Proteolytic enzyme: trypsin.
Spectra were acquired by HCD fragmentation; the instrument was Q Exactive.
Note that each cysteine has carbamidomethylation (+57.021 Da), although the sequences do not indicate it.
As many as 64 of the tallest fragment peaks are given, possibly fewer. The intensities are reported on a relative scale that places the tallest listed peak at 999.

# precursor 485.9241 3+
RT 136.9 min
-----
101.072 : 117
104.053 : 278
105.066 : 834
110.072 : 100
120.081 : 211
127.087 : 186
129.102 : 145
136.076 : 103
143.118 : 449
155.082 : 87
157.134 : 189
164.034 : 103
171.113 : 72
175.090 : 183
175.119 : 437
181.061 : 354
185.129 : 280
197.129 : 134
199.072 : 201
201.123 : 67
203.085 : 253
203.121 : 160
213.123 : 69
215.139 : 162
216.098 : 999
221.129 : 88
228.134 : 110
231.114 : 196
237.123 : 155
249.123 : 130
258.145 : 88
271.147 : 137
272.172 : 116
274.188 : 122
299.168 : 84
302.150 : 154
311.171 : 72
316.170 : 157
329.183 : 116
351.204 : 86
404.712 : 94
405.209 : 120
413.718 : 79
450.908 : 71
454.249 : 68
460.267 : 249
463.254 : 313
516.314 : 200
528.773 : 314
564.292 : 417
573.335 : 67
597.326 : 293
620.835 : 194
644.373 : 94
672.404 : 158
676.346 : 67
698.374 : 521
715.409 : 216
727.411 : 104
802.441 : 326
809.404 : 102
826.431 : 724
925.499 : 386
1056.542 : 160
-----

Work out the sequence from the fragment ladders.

Precursor at m/z 485.9241 and 3+, hence neutral mass 1454.750 Da.

Stepping through the y ions from the C-terminus, beginning from water plus a proton (19.018):
y1 175.119: +156.101 = R
y2 274.188: +99.069 = V
y3 460.267: +186.079 = W
y4 597.326: +137.059 = H
y5 698.374: +101.048 = T
y6 826.431: +128.057 = Q
y7 925.499: +99.068 = V
y8 1056.542: +131.043 = M
Spacing between the final y ion and MH+: 399.22 = unidentified residues

b series read N-terminus first; origin at a proton (1.007):
b2 216.098: +215.091 = a gap that could be N + T, or Q + S
b3 329.183: +113.085 = L/I

b 329.183 plus y 1056.542 differs from the neutral mass plus two protons by 71.04 = A

Result: {215.091}LAMVQTHWVR, incomplete where a mass is shown. Each L may be isoleucine.

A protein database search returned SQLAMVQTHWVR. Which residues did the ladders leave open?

SQ accounts for the 215.091 gap (calc. 215.091).
Calculated mass 1454.745 Da; observed 1454.750 Da.

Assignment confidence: almost certain, 99%
Explained peaks: {"101.07": "immonium Q", "104.05": "immonium M", "110.07": "immonium H", "157.13": "internal-LA-28", "175.09": "internal-AM-28", "175.12": "y1", "185.13": "internal-LA", "199.07": "b2-17", "203.09": "internal-AM", "203.12": "internal-MV-28", "216.10": "b2", "228.13": "internal-VQ", "231.11": "internal-MV", "274.19": "y2", "299.17": "y4(2+)", "311.17": "b3-18", "316.17": "internal-LAM", "329.18": "b3", "404.71": "y6-18(2+)", "405.21": "y6-17(2+)", "413.72": "y6(2+)", "454.25": "y7-18(2+)", "460.27": "y3", "463.25": "y7(2+)", "528.77": "y8(2+)", "564.29": "y9(2+)", "597.33": "y4", "620.84": "y10(2+)", "676.35": "y11-17(2+)", "698.37": "y5", "809.40": "y6-17", "826.43": "y6", "925.50": "y7", "1056.54": "y8"}